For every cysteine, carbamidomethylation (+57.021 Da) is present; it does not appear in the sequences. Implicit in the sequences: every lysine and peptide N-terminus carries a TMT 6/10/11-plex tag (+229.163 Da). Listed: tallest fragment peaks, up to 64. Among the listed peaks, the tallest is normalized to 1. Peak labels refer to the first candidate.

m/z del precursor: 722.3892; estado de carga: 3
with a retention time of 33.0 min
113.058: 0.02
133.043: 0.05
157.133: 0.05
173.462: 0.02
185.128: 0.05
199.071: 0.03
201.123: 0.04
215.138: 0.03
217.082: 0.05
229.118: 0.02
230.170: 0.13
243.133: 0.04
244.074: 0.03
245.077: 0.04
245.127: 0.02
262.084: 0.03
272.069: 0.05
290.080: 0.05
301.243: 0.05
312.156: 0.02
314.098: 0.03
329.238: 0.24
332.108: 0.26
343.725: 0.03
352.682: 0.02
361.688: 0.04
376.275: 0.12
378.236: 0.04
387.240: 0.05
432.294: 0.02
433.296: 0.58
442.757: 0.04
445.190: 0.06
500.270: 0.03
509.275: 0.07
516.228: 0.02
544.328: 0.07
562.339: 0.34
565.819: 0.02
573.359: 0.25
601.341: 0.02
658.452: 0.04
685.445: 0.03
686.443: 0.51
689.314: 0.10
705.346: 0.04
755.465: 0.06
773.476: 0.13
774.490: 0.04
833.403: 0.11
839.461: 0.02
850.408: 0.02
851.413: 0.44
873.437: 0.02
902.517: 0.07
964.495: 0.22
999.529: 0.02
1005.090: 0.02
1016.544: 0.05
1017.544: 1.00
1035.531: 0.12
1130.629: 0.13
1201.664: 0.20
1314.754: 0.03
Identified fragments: 133.043 = imm. C(cam); 157.133 = internal-IA-CO; 185.128 = internal-IA; 199.071 = internal-SE-H2O; 201.123 = internal-IS; 215.138 = internal-LE-CO; 217.082 = internal-SE; 229.118 = internal-DI; 230.170 = intact tag; 243.133 = internal-LE; 245.077 = internal-ED; 245.127 = internal-PF; 262.084 = internal-EC-CO; 272.069 = internal-EC-H2O; 290.080 = internal-EC; 301.243 = a1; 314.098 = internal-SED-H2O; 329.238 = b1; 332.108 = internal-SED; 352.682 = y4-H2O(2+); 361.688 = y4(2+); 376.275 = y1; 433.296 = y2; 445.190 = internal-ISED; 544.328 = y3-H2O; 562.339 = y3; 573.359 = b3; 658.452 = a4; 686.443 = b4; 689.314 = internal-PFISED; 705.346 = y4-NH3; 755.465 = b5-H2O; 773.476 = b5; 833.403 = y5-H2O; 851.413 = y5; 902.517 = b6; 964.495 = y6; 999.529 = b7-H2O; 1017.544 = b7; 1035.531 = y7; 1130.629 = b8; 1201.664 = b9; 1314.754 = b10
ID: VPFISEDIALECEGK 99%
PTMs: only the fixed ones
Molecular formula: C91[13C]8H159N19[15N]2O30S
Calculated monoisotopic mass: 2164.1492 Da
Precursor error: -1.6 ppm
Matched intensity: 90%
Bonds covered: 13 of 14
Protein match: Photosystem I reaction center subunit N, chloroplastic (PSAN, P49107)
Residues: 144-158
Taxon: Arabidopsis thaliana
Precursor neutral mass: 2164.146 Da

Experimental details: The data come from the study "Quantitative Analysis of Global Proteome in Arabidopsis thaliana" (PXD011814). The sample analysed here came from Arabidopsis thaliana. The protease here was trypsin. Data were collected with HCD fragmentation on Q Exactive.